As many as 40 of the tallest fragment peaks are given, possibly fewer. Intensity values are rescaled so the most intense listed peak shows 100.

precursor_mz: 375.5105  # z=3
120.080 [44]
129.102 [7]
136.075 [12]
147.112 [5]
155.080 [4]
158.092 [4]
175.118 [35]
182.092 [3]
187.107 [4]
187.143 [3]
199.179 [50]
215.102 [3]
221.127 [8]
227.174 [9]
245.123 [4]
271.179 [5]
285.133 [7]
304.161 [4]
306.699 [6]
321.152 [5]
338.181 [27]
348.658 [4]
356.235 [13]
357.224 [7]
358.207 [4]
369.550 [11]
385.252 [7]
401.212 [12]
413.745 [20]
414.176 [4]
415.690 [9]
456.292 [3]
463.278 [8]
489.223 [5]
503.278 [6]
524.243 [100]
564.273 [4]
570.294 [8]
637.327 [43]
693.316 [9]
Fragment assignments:
175.118,y1 +R
304.161,y2 +E
401.212,y3 +P
564.273,y4 +Y
693.316,y5 +E
415.690,y6^2 +H
489.223,y7^2 +F
158.092,y1-17
414.176,internal FHE
120.080,imm F
136.075,imm Y
Proposed peptides: {"FFHEYPER": "near certain, 99%"}
PTMs: none; Precursor mass error: +0.9 ppm; Share of listed intensity explained: 27%; Backbone bonds with an ion: 7 of 7; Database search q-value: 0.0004; Protein: CCR4-NOT transcription complex subunit let-711 (let-711, Q20937); Location: 1095-1102; Taxon: Caenorhabditis elegans; Precursor neutral mass: 1123.510 Da; Residues the ladder does not order: none

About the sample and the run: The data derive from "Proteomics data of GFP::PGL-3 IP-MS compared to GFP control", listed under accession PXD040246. The sample originates from Caenorhabditis elegans. Sample details: material: embryos; treatment: heat stress (26 °C); extract: GFP-Trap immunoprecipitation. Protease: trypsin. How were the spectra acquired? On Orbitrap Exploris 480, using HCD.